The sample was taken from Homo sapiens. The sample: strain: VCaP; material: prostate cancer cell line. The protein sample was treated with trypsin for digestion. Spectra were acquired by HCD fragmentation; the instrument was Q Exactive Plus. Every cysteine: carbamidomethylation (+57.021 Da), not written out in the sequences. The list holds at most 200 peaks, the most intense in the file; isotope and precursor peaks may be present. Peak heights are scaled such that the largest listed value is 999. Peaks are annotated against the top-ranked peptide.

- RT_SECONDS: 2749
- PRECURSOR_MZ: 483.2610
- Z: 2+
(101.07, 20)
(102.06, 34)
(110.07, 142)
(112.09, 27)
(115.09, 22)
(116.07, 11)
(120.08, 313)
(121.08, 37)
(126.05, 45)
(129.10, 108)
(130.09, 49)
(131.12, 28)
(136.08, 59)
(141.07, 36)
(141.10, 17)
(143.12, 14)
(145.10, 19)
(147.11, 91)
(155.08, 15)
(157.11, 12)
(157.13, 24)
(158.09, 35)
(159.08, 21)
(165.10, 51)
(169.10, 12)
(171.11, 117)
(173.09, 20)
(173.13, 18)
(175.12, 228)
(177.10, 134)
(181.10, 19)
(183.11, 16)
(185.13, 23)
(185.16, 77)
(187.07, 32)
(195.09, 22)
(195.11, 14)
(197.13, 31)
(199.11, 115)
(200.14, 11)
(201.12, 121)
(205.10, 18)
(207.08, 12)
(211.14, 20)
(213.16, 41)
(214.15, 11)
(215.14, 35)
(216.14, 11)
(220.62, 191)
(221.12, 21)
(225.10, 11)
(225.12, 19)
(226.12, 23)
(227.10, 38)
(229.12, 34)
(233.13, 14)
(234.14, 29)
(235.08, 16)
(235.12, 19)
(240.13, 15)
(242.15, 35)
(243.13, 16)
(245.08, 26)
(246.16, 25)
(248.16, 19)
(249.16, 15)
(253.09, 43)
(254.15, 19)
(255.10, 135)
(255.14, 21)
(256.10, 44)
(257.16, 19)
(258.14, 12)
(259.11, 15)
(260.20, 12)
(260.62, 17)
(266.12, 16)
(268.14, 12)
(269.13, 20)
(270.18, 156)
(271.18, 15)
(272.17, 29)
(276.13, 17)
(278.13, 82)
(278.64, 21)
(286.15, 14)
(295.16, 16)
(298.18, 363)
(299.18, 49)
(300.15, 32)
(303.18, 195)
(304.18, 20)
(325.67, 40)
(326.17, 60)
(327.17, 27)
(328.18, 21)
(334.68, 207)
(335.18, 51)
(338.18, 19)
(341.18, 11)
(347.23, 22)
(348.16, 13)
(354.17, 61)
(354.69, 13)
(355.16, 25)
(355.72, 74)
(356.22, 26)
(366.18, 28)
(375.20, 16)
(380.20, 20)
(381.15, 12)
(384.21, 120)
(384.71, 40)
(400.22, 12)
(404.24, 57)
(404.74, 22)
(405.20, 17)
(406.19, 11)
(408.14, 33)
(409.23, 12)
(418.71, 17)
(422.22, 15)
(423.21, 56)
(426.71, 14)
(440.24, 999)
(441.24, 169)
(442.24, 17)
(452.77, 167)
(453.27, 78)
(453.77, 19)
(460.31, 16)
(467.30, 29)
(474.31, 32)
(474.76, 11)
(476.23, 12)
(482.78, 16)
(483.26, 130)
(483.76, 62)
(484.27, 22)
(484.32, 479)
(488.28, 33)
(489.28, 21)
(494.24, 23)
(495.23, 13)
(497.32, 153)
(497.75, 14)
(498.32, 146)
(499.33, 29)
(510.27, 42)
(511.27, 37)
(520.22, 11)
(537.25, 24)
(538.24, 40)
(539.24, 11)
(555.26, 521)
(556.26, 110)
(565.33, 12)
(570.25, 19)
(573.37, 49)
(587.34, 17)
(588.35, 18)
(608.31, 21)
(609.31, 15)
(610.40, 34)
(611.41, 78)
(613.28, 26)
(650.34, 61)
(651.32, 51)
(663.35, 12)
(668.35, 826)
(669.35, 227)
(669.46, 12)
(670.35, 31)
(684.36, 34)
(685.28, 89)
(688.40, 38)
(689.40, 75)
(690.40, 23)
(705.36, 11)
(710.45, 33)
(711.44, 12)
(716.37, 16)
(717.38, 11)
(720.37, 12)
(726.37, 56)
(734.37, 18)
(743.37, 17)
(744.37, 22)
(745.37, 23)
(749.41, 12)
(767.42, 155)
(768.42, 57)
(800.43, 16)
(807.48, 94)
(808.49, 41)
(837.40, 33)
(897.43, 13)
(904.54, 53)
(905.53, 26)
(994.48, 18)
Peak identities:
y1 +R	175.12
y2 +A	246.16
y3 +G	303.18
y4 +H	440.24
y4 2+	220.62
y5 +D	555.26
y5 2+	278.13
y6 +L	668.35
y6 2+	334.68
y7 +V	767.42
y7 2+	384.21
b2 +(+27.99)-GL	199.11
b3 +V	298.18
b6 +LDH	663.35
b7 +G	720.37
y1-H2O	157.11
y1-NH3	158.09
y3-NH3	286.15
y4-H2O	422.22
y4-NH3	423.21
y5-H2O	537.25
y5-NH3	538.24
y5-H2O 2+	269.13
y6-H2O	650.34
y6-NH3	651.32
y6-H2O 2+	325.67
y7-H2O	749.41
y7-H2O 2+	375.20
b2-H2O	181.10
a2	171.11
a3	270.18
precursor 2+	483.26
internal LV-CO	185.16
internal HG	195.09
internal LD-CO	201.12
internal LV	213.16
internal DH-CO	225.10
internal LD	229.12
internal DH	253.09
internal HGA	266.12
internal VLD	328.18
internal LDH	366.18
internal DHGA	381.15
immonium H	110.07
immonium R-NH3	112.09
y4 2+ isotope	221.12
a3 isotope	271.18
y5 2+ isotope	278.64
b3 isotope	299.18
y3 isotope	304.18
y6 2+ isotope	335.18
y7 2+ isotope	384.71
y4 isotope	441.24
y4 2nd isotope	442.24
precursor 2+ isotope	483.76
precursor 2+ 2nd isotope	484.27
y5-NH3 isotope	539.24
y5 isotope	556.26
y6 isotope	669.35
y6 2nd isotope	670.35
y7 isotope	768.42
Possible peptides:
1. (+27.99)-GLVLDHGAR	highly likely, 90%
PTMs: formylation on the N-terminus
Chemical formula: C41H68N14O13
Monoisotopic mass: 964.5090 Da
Precursor error: -1.6 ppm
Intensity explained: 55%
Cleavages seen: 7 of 8
Measured neutral mass: 964.507 Da